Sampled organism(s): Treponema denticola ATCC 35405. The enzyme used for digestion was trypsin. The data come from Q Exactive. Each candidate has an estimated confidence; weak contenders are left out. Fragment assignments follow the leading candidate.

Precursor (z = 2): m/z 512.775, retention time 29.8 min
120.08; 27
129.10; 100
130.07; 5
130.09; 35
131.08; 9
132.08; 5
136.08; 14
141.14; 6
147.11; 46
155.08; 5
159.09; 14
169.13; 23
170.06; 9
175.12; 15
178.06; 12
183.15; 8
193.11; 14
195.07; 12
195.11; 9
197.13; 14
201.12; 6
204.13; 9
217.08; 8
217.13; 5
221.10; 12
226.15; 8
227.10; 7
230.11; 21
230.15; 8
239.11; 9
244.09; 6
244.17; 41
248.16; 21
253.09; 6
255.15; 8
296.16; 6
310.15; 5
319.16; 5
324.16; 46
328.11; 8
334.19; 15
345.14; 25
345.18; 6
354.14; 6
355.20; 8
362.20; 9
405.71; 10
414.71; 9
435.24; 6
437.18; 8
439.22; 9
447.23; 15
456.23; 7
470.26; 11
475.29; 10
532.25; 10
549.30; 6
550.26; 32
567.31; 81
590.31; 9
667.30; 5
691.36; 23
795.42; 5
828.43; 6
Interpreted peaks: 147.11: y1; 248.16: y2; 362.20: y3; 475.29: y4; 590.31: y5; 691.36: y6; 828.43: y7; 414.71: y7++; 197.13: b2; 334.19: b3; 435.24: b4; 550.26: b5; 129.10: y1-H2O; 130.09: y1-NH3; 230.15: y2-H2O; 345.18: y3-NH3; 405.71: y7-H2O++; 532.25: b5-H2O; 169.13: a2; 354.14: int. HTD
Top candidate: [Delta:H(2)C(2)]-IGHTDLNTK - good, 85%
Mods: an acetaldehyde adduct on the N-terminus
Cleavages seen: 7 of 8
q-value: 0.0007
Protein's organism: Treponema denticola
Residues the ladder does not order: I1-G2